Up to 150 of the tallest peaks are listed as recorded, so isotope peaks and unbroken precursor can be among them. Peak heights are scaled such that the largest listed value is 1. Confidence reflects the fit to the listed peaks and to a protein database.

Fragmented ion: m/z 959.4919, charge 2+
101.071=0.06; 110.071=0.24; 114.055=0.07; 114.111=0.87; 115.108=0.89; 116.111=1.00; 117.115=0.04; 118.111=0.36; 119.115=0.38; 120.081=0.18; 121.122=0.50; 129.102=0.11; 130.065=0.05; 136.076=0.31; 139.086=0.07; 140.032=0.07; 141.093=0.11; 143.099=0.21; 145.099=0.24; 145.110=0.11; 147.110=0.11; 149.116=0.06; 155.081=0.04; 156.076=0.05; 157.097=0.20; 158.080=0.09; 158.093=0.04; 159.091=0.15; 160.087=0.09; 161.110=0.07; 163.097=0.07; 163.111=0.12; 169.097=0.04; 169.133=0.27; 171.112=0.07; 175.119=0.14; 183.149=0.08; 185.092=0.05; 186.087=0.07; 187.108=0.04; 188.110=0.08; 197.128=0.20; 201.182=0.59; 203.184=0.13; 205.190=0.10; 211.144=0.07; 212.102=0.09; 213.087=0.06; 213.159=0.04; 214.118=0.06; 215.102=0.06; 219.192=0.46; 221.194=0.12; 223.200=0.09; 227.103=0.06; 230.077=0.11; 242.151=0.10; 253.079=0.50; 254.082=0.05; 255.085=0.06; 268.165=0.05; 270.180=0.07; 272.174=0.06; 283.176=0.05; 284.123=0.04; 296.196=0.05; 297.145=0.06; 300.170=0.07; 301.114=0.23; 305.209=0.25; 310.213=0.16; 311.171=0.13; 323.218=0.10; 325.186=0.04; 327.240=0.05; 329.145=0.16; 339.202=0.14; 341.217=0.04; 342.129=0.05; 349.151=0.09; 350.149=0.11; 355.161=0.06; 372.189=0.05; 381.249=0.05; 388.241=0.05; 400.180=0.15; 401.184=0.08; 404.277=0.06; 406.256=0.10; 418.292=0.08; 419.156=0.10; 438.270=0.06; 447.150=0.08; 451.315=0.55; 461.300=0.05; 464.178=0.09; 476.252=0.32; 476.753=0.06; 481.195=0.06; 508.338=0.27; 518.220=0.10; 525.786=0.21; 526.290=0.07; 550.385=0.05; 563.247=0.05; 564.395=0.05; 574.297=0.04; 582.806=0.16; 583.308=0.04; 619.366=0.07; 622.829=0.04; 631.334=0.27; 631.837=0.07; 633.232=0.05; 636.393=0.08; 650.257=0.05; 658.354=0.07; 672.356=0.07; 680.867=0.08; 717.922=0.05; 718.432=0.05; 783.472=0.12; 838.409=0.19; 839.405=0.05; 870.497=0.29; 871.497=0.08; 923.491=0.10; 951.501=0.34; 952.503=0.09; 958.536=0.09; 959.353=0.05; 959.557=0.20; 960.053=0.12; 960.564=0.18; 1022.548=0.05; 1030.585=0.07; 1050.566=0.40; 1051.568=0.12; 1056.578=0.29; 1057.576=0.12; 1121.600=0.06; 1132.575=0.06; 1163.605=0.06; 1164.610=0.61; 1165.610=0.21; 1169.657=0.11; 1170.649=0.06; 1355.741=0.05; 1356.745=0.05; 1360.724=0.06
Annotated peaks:
- y1+, 451.32
- y2+, 508.34
- y3+, 636.39
- y4+, 783.47
- y5+, 870.50
- y6+, 1056.58
- y7+, 1169.66
- y8+, 1355.74
- b2+, 215.10
- b3+, 329.15
- b4+, 400.18
- b5+, 563.25
- y3-NH3+, 619.37
- a2+, 187.11
- a4+, 372.19
- imm Q, 101.07
- imm Y, 136.08
- imm W, 159.09
- reporter ion, 114.11
- reporter ion, 115.11
- reporter ion, 116.11
- reporter ion, 117.12
- reporter ion, 118.11
- reporter ion, 119.12
- reporter ion, 121.12
- b4+ iso1, 401.18
- y5+ iso1, 871.50
- y6+ iso1, 1057.58
- y8+ iso1, 1356.75
Peptide candidates:
  VDNAYWLWSFQGK[iTRAQ8plex] [0.99]
Chemical formula: C85[13C]7H128N21[15N]O23
Calculated mass: 1916.9728 Da
Mass error: -1.8 ppm
Backbone bonds with an ion: 11 of 12
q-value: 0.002
Protein: Eukaryotic translation initiation factor 3 subunit B (C7M84_009549, A0A3R7MBC4)
Position in protein: 558-570
Order not shown by the fragments: V1-D2

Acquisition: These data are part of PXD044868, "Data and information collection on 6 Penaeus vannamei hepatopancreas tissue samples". The origin of the sample is Penaeus vannamei. Sample conditions: material: hepatopancreas; treatment: white spot syndrome virus infection; time: 12 h post infection. Protease for the digest: trypsin. Data were collected on Q Exactive HF.